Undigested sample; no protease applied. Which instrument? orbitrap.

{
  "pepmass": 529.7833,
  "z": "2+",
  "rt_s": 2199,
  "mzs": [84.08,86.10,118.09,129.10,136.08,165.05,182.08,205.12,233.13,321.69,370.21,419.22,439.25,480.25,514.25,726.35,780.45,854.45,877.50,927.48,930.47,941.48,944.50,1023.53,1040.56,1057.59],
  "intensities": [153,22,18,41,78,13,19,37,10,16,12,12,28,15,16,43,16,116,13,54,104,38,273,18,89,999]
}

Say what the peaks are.
ion	m/z
y1	118.09
y2	205.12
y5	514.25
y8	930.47
b5++	321.69
b6++	370.21
b7	854.45
b8	941.48
b7-NH3++	419.22
Imm-K-NH3	84.08
Imm-Y	136.08

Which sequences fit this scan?
KPRYPPDSV (high, 99%)

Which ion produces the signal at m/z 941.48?
Identity of m/z 941.48: b8 - the first 8 residues (KPRYPPDS), charge 1+.